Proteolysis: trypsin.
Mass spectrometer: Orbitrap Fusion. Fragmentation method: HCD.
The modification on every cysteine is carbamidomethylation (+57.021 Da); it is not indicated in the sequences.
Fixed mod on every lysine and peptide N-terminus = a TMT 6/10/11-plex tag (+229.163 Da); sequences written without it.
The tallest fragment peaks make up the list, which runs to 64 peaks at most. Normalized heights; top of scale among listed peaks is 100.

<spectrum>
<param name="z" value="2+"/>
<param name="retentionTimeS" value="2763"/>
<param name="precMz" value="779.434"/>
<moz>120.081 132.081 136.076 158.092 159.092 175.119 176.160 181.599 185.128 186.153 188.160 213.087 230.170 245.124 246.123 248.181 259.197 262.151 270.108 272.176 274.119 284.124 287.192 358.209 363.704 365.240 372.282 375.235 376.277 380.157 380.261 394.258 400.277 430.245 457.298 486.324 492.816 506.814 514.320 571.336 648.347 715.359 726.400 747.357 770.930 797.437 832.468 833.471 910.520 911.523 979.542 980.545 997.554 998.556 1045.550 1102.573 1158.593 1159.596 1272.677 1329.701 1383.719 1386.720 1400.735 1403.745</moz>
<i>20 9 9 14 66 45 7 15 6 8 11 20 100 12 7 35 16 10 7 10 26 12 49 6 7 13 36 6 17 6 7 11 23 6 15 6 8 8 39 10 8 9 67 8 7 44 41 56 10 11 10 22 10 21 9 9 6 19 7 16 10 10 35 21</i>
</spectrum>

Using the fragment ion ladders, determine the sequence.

The neutral mass calculated from the precursor m/z 779.434 and charge 2+ is 1556.853 Da.

From a start of water plus a proton (19.018), the y ions read from the C-terminal end:
y1 175.119: +156.101 = R
y2 262.151: +87.032 = S
y3 375.235: +113.084 = L/I
y5 648.347: +273.112 = possibly C(+57.02) + L/I, or S + W (order not shown)
y7 832.468: +184.121 = possibly A + L/I (order not shown)
y? 1158.593: +326.125 = tentatively Y + Y
Final y -> MH+: 399.27 = possibly A + V, or G + L/I, after taking off the terminal +229.16 (order not shown)

b series read N-terminus first; origin at a proton (1.007):
b1 287.192: +286.185 = G with the terminal +229.16
b2 400.277: +113.085 = L/I
b3 457.298: +57.021 = G
b4 514.320: +57.022 = G
b6 726.400: +212.080 = possibly D + P (order not shown)
b7 797.437: +71.037 = A
b8 910.520: +113.083 = L/I
b9 997.554: +87.034 = S

b 997.554 plus y 375.235 differs from the neutral mass plus two protons by 186.08 = W

Putting the steps together: GLGG{212.080}ALSWLSR. This is not a full sequence. Mass does not tell L from I, so L stands for either.

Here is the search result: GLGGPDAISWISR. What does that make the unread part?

PD weighs 212.080, for the gap of 212.080.
Peptide mass: 1556.851 Da (calculated).

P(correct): 99%
Explained peaks:
y1: 175.12
y2: 262.15
y3: 375.24
y5: 648.35
y7: 832.47
y11: 1158.59
b1: 287.19
b2: 400.28
b3: 457.30
b4: 514.32
b6: 726.40
b7: 797.44
b8: 910.52
b9: 997.55
y1-NH3: 158.09
y2-NH3: 245.12
y3-NH3: 358.21
b9-H2O: 979.54
a1: 259.20
a2: 372.28
a4: 486.32
int. AI: 185.13
int. PD: 213.09
int. SW-CO: 246.12
int. GPD: 270.11
int. SW: 274.12
int. PDA: 284.12
immonium W: 159.09
intact tag: 230.17